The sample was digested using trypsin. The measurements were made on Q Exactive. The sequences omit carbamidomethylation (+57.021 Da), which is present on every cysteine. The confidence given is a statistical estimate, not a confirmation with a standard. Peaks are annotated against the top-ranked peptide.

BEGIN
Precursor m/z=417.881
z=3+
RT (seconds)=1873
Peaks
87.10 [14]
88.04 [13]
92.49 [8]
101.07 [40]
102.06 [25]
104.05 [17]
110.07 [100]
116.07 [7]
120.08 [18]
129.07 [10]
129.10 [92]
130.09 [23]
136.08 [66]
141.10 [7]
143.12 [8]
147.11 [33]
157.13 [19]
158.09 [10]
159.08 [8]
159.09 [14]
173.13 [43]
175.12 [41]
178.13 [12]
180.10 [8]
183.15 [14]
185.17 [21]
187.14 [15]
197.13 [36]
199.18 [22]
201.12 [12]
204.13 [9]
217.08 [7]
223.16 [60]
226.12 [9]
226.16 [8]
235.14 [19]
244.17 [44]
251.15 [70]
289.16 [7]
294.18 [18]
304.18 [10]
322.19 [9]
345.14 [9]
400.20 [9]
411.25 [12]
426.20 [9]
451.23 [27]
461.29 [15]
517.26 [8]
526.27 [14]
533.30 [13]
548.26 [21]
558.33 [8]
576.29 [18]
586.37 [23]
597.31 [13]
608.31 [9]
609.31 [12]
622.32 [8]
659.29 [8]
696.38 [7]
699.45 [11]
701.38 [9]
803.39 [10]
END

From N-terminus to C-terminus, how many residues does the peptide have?
10 residues in total.

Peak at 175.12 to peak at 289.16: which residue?
The separation is 114.04, consistent with asparagine (N) at residue mass 114.04.

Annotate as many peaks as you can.
y1+ +R 175.12 | y2+ +N 289.16 | y4+ +MQ 548.26 | b2+ +HI 251.15 | b4+ +PL 461.29 | y1-NH3+ 158.09 | y3-NH3+ 400.20 | y5-NH3+ 659.29 | a2+ 223.16 | imm. D 88.04 | imm. Q 101.07 | imm. M 104.05 | imm. H 110.07

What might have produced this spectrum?
HIPLDQMQNR
Match probability: 98%

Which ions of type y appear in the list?
y1, y2 and y4.

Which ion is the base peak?
mz=110.07; ion=imm. H; description=the immonium ion of histidine